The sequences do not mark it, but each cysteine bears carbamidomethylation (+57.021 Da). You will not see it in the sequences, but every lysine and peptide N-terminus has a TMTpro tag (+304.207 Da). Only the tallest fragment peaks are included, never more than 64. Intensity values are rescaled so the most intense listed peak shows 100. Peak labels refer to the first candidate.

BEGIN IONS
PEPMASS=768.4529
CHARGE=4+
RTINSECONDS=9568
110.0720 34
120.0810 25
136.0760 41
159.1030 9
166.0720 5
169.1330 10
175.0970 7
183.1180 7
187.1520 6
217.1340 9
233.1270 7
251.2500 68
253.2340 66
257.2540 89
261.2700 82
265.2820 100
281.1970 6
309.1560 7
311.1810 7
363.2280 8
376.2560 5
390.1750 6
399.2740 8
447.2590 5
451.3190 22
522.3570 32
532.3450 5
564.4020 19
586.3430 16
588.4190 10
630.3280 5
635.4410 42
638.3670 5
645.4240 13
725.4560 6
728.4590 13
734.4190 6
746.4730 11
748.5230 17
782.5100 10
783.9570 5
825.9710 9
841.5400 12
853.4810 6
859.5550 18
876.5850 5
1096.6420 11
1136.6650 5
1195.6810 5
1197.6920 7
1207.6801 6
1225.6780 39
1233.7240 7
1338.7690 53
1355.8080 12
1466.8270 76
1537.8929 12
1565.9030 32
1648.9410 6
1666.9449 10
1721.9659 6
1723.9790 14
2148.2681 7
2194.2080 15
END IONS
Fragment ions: 451.3190 [y1 +K] | 522.3570 [y2 +A] | 635.4410 [y3 +I] | 748.5230 [y4 +L] | 876.5850 [y5 +Q] | 376.2560 [b1 +A] | 725.4560 [b4 +IVH] | 1096.6420 [b8] | 1225.6780 [b9 +E] | 1338.7690 [b10 +L] | 1466.8270 [b11 +Q] | 1565.9030 [b12 +V] | 1666.9449 [b13 +T] | 1723.9790 [b14 +G] | 859.5550 [y5-NH3] | 1207.6801 [b9-H2O] | 1648.9410 [b13-H2O] | 853.4810 [b14-H2O²⁺] | 1197.6920 [a9] | 1537.8929 [a12] | 110.0720 [Imm-H] | 120.0810 [Imm-F]
Peptide call: AIVHSVGQELQVTGPFNLQLIAK
Estimated confidence: very high
Modifications: only the fixed ones
Chemical formula: C128[13C]14H234N32[15N]4O38
Matched intensity: 39%
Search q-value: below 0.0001
Order not shown by the fragments: I2-H4, S5-Q8, P15-L18

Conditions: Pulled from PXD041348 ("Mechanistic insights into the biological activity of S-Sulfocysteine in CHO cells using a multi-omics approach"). In terms of species, the sample is from Cricetulus griseus. Recorded for this sample: run type: fraction series; strain: CHO-K1 GS; material: cells; extract: tryptic peptides, high pH reversed-phase fraction; fraction: fraction 4. The sample was digested using trypsin. The experiment used timsTOF Pro as its mass spectrometer.